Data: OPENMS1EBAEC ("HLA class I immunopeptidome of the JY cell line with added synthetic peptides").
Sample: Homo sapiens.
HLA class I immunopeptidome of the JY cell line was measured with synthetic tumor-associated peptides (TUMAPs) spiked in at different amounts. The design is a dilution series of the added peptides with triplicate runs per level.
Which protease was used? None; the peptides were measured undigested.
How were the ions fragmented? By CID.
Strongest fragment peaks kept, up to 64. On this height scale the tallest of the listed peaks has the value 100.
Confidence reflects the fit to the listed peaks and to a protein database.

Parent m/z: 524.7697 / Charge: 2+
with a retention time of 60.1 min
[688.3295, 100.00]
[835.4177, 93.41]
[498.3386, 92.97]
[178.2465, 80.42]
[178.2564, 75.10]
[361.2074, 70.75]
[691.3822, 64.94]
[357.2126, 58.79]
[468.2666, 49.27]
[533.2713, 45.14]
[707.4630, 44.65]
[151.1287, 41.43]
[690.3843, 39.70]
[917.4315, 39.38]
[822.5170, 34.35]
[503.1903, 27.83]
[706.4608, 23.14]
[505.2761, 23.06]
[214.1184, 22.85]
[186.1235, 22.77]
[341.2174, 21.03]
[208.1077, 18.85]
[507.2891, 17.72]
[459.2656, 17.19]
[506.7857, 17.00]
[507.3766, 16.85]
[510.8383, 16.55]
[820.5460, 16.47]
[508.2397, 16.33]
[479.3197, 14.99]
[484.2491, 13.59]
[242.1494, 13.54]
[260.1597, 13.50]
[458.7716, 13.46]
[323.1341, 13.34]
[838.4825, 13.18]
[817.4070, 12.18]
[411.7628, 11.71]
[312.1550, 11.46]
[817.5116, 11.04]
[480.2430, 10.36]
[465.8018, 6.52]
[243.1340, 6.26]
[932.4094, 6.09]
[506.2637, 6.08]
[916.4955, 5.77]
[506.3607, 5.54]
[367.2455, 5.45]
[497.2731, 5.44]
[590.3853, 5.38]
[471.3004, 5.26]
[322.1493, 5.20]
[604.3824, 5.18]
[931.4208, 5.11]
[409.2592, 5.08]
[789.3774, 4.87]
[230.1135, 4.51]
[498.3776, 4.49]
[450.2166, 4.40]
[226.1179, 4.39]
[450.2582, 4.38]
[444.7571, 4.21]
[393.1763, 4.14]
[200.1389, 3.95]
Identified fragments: a2 = 186.12, b2 = 214.12, y2-H2O = 242.15, y2-NH3 = 243.13, y2 = 260.16, internal-VPD = 312.16, y3 = 361.21, internal-YTQ = 393.18, y4-H2O = 506.26, b5-NH3 = 508.24, b6 = 688.33, b7 = 789.38, y7-H2O = 817.41, y7 = 835.42, b8 = 917.43
Matches:
* NVPDVYTQI: 98%
Error: +1.1 ppm | Intensity explained: 30% | Bonds covered: 4 of 8 | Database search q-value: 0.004